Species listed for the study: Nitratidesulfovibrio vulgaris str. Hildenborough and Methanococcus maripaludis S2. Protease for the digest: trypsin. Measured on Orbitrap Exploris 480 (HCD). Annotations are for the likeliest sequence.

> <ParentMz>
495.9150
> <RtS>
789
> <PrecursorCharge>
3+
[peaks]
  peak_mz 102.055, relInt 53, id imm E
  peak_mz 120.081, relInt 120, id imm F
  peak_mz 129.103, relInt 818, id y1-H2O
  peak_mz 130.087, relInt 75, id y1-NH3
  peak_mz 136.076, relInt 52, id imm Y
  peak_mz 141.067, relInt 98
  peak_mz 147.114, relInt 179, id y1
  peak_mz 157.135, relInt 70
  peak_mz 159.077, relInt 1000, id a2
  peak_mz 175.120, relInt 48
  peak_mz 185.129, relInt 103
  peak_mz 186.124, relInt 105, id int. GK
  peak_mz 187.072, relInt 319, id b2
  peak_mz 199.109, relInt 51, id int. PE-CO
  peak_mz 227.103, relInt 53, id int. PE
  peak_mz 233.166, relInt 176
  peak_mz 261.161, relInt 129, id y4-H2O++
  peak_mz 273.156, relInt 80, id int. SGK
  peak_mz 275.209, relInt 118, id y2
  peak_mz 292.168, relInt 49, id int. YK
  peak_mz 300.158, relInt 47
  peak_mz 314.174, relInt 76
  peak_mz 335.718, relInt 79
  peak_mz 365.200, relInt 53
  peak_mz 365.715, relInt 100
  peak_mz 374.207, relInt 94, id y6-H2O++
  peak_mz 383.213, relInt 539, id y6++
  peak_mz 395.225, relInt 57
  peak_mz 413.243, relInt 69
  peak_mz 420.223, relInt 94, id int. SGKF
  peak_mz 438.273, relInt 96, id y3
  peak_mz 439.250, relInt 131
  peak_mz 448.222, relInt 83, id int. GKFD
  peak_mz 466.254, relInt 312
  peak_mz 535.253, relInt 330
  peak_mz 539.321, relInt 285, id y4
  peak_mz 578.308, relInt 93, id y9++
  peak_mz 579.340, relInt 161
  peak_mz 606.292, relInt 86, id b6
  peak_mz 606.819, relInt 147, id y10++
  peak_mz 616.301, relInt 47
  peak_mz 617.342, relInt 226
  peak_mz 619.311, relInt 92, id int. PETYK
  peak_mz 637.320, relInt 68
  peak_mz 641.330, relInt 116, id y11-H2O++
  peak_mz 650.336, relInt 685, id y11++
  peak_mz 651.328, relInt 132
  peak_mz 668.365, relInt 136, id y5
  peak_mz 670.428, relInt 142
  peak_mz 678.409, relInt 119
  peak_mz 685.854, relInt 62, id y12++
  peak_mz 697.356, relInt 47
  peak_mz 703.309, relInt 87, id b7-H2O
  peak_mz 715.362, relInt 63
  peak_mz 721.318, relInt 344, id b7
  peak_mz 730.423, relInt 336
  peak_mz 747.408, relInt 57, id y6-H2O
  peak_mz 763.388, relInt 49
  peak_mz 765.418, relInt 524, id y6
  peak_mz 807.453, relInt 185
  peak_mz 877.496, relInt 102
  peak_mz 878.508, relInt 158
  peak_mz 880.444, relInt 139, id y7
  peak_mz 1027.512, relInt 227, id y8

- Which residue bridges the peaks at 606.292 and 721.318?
  The two peaks differ by 115.026; this matches aspartate (D), residue mass 115.027.

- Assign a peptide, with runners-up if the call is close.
  1. DASGKFDPETYKK (prob. 0.99)
Probably mixed in: IAEVLPHGR, 2+, precursor 496.29. Ions: y1 175.120, b2 185.129, b3 314.174, b4 413.243, y4 466.254, y5 579.340, y6 678.409, y7 807.453